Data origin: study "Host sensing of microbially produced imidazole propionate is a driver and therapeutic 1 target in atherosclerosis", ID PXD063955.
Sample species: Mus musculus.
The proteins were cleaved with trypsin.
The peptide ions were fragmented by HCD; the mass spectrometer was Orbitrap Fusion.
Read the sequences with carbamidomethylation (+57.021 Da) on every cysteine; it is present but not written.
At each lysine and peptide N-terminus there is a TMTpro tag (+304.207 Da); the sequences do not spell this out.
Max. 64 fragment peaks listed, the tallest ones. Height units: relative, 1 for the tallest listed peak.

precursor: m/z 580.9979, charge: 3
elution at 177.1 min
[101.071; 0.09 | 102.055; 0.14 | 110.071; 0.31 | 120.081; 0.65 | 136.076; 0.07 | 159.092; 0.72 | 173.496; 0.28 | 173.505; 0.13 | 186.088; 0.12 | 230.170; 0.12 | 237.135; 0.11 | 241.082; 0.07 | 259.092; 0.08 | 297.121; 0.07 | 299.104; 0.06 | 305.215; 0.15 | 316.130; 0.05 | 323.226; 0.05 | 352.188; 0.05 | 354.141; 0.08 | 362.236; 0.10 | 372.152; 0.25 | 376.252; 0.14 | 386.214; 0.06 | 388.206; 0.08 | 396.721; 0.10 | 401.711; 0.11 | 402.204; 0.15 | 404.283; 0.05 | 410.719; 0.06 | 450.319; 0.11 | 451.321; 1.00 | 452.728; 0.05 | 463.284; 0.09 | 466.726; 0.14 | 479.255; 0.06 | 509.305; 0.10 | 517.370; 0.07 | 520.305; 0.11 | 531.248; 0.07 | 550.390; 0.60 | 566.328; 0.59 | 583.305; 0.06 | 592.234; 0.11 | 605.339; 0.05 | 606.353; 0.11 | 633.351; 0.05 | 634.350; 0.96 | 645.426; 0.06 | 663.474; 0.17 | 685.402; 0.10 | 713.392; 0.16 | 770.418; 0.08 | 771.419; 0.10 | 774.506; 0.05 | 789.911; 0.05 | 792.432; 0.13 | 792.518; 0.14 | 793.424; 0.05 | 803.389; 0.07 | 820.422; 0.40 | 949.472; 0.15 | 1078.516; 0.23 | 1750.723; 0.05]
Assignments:
y1 +K	451.321
y2 +V	550.390
y3 +L	663.474
y4 +E	792.518
b1 +A	376.252
b2 +S	463.284
b3 +G	520.305
b4 +N	634.350
b5 +W	820.422
b6 +E	949.472
b7 +E	1078.516
y4-18	774.506
a4	606.353
a5	792.432
internal-EE-18	241.082
internal-EE	259.092
internal-WE	316.130
Imm-E	102.055
Imm-W	159.092
tag ion	305.215
Top hit: ASGNWEELVK
Reliability: 99%
Mass error: +0.9 ppm
Bond coverage: 9 of 9
Measured neutral mass: 1739.972 Da